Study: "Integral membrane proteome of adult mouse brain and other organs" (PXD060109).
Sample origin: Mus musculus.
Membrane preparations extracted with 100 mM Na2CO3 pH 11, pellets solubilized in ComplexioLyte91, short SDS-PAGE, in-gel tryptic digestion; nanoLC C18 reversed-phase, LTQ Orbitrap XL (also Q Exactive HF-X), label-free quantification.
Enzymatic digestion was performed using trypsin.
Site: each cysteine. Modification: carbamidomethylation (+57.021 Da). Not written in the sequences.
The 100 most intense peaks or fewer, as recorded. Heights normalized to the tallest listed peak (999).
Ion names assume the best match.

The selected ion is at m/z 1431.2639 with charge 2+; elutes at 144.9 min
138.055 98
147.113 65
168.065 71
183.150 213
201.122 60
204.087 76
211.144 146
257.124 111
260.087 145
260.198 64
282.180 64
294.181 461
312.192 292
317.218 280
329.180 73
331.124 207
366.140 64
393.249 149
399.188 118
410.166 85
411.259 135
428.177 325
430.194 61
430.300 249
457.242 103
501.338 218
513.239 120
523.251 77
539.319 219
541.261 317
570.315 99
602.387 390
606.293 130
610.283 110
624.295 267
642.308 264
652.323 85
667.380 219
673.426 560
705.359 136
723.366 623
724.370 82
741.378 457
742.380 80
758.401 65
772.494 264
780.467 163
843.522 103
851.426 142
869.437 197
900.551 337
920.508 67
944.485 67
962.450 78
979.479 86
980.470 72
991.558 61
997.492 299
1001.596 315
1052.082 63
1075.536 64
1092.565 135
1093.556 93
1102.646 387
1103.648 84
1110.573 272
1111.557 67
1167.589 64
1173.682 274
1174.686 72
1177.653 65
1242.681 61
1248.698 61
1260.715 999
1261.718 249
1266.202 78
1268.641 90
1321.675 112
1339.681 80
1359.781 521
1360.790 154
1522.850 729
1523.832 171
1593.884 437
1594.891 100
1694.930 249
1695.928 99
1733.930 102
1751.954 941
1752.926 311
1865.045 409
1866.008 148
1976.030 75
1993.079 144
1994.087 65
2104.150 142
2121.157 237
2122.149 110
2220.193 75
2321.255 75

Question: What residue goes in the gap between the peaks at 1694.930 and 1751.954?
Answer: Subtraction gives 57.024, which matches the residue mass of glycine (G) (57.021).

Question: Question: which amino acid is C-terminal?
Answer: It is lysine (K).

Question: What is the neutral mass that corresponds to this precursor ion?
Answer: By the relation M = (m/z − 1.00728) × 2, M is 2860.513 Da.

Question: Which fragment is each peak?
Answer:
ion	m/z
y1 +K	147.113
y2 +L	260.198
y3 +G	317.218
y4 +L	430.300
y5 +A	501.338
y6 +T	602.387
y7 +A	673.426
y8 +V	772.494
y9 +A	843.522
y10 +G	900.551
y11 +T	1001.596
y12 +T	1102.646
y13 +A	1173.682
y14 +S	1260.715
y15 +V	1359.781
y16 +Y	1522.850
y17 +A	1593.884
y18 +T	1694.930
y19 +G	1751.954
y20 +L	1865.045
y21 +Q	1993.079
y22 +Q	2121.157
y24 +TV	2321.255
y26^2 +PI	1266.202
b3 +SGD	260.087
b4 +A	331.124
b5 +P	428.177
b6 +I	541.261
b7 +T	642.308
b8 +V	741.378
b9 +Q	869.437
b10 +Q	997.492
b11 +L	1110.573
b12 +G	1167.589
b13 +T	1268.641
b14 +A	1339.681
y19-H2O	1733.930
y22-NH3	2104.150
y22-H2O^2	1052.082
b5-H2O	410.166
b6-H2O	523.251
b7-H2O	624.295
b8-H2O	723.366
b9-H2O	851.426
b10-H2O	979.479
b11-H2O	1092.565
b14-H2O	1321.675
int PI-CO	183.150
int TV	201.122
int PI	211.144
int QQ	257.124
int API	282.180
int PIT-H2O	294.181
int PIT	312.192
int TVQ	329.180
int PITV	411.259
int TVQQ	457.242
int PITVQ	539.319
int PITVQQ	667.380
b8-H2O isotope	724.370
b8 isotope	742.380
y12 isotope	1103.648
y13 isotope	1174.686
y14 isotope	1261.718
y15 isotope	1360.790
y17 isotope	1594.891
y18 isotope	1695.928
y21 isotope	1994.087
y22 isotope	2122.149

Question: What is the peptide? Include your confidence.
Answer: SGDAPITVQQLGTAYVSATTGAVATALGLK [99%]

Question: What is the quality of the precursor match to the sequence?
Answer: The mass error is -1.7 ppm, as the calculated m/z is 1431.2664.

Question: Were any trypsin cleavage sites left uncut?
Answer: Zero missed sites.

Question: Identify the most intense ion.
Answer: mz=1260.715; ion=y14; description=the last 14 residues (SATTGAVATALGLK), charge 1+